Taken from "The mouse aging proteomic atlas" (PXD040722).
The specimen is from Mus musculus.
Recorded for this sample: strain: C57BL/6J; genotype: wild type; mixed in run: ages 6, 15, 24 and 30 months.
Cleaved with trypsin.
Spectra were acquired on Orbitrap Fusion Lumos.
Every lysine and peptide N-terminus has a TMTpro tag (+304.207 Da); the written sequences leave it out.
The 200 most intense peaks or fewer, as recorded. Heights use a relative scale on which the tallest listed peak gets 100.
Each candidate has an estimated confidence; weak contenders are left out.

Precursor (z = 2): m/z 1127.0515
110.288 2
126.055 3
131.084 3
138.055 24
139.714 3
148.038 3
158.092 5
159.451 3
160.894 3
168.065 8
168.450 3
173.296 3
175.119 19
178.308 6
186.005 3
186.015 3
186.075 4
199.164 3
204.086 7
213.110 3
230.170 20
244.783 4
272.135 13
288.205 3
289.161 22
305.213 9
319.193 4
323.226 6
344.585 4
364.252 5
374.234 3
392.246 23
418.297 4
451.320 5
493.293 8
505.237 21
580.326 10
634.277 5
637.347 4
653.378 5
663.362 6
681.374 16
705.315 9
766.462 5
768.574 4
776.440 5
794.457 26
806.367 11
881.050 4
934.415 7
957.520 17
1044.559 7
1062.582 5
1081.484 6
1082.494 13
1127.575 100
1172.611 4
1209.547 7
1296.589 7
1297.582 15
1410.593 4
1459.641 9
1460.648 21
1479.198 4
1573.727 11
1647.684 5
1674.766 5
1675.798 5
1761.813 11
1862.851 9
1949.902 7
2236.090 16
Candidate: STSTLYSQFQTAESENR (99%)
Chemical formula: C89[13C]7H150N24[15N]2O36
Mass error: +0.1 ppm
Explained intensity: 43%
Cleavages seen: 15 of 16
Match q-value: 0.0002
Order not shown by the fragments: S14-E15
Annotation: 158.092 = y1-NH3 | 175.119 = y1 | 272.135 = y2-NH3 | 289.161 = y2 | 305.213 = whole tag | 364.252 = a1 | 392.246 = b1 | 493.293 = b2 | 505.237 = y4 | 580.326 = b3 | 634.277 = y5 | 653.378 = a4 | 663.362 = b4-H2O | 681.374 = b4 | 705.315 = y6 | 766.462 = a5 | 776.440 = b5-H2O | 794.457 = b5 | 806.367 = y7 | 934.415 = y8 | 957.520 = b6 | 1044.559 = b7 | 1081.484 = y9 | 1172.611 = b8 | 1209.547 = y10 | 1296.589 = y11 | 1459.641 = y12